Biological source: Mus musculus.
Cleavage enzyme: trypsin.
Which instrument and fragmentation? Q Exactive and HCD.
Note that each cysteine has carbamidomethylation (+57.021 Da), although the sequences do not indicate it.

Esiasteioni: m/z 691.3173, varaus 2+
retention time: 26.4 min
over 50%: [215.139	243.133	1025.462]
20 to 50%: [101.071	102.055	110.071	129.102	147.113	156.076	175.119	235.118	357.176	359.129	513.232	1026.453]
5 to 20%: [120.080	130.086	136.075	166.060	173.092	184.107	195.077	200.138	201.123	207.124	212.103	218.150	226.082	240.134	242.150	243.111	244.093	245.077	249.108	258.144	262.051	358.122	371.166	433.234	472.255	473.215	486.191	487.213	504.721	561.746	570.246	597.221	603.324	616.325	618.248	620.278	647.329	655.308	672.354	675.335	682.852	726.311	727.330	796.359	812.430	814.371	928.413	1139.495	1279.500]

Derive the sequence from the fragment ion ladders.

Precursor record: m/z 691.3173 | charge 2+ | neutral mass 1380.620 Da.

y series read C-terminus first; origin at water plus a proton (19.018):
y1 156.076: +137.058 = H
y2 243.111: +87.035 = S
y3 371.166: +128.055 = Q
y4 486.191: +115.025 = D
y6 727.330: +241.139 = tentatively L/I + Q, order unknown
y7 814.371: +87.041 = S
y8 928.413: +114.042 = N
y9 1025.462: +97.049 = P
y10 1139.495: +114.033 = N
What is left from the last y ion to MH+: 242.13 = tentatively E + L/I, or K + N, order unknown

b ions in order from the N-terminus, measured from a proton (1.007):
b2 243.133: +242.126 = tentatively E + L/I, or K + N, order unknown
b3 357.176: +114.043 = N
b? 655.308: +298.132 = a gap, not read here

What the steps support is (242.126 Da)NPNS(241.139 Da)DQSH; they leave the rest open.

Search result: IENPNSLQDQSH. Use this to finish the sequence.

IE weighs 242.127, for the gap of 242.126.
LQ weighs 241.143, for the gap of 241.139.
Calculated mass 1380.627 Da; observed 1380.620 Da.

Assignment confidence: near certain, 99%
Matched peaks: 101.071 imm(Q), 102.055 imm(E), 110.071 imm(H), 156.076 y1, 184.107 int NP-28, 201.123 int SL, 212.103 int NP, 215.139 a2, 226.082 int EN-18, 242.150 int LQ, 243.111 y2, 243.133 b2, 244.093 int EN, 357.176 b3, 371.166 y3, 486.191 y4, 504.721 y9-17^2+, 513.232 y9^2+, 561.746 y10-17^2+, 597.221 y5-17, 655.308 b6, 727.330 y6, 796.359 y7-18, 814.371 y7, 928.413 y8, 1025.462 y9, 1139.495 y10